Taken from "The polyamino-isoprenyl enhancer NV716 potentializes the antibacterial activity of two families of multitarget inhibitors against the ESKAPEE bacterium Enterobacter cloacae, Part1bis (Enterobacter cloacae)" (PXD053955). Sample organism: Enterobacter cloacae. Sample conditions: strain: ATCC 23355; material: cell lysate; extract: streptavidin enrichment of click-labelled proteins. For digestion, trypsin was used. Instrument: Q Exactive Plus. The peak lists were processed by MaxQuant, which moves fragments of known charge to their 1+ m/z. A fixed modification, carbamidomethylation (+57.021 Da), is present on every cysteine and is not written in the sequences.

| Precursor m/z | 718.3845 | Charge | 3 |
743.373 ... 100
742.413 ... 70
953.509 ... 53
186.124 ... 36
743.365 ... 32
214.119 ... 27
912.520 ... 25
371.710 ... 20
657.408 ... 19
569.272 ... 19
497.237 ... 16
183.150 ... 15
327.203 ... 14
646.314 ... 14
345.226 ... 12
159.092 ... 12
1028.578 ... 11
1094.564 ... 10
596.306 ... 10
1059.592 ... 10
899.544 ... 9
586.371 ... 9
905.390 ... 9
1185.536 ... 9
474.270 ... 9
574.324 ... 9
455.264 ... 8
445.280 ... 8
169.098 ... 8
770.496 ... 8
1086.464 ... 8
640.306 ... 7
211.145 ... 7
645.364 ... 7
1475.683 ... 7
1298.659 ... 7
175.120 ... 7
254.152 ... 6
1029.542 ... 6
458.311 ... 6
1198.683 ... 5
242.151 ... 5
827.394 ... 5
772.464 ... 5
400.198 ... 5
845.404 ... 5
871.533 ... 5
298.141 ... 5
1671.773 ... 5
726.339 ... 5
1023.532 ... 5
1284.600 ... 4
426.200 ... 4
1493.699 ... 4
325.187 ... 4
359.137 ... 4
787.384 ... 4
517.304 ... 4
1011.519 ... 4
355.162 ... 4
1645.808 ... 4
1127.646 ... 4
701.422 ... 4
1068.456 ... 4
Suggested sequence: NVLQPIGWDAFGLPAEGAAVK, probability 99%
PTMs: none
Chemical formula: C100H153N25O28
Calculated mass: 2152.1317 Da
Precursor error: -0.0 ppm
Share of listed intensity explained: 41%
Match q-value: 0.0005
Precursor neutral mass: 2152.132 Da
Peak labels:
- 742.413: y8
- 186.124: a2
- 214.119: b2
- 912.520: y10
- 371.710: y8++
- 569.272: int(PIGWD)
- 497.237: int(PAEGAA)
- 327.203: b3
- 159.092: W immonium
- 1094.564: b10
- 1059.592: y11
- 574.324: y6
- 455.264: b4
- 445.280: y5
- 645.364: y7
- 1298.659: b12
- 242.151: int(AAV)
- 298.141: int(PAE)
- 1023.532: b9
- 426.200: int(PAEGA)
- 359.137: int(GWD)
- 355.162: int(PAEG)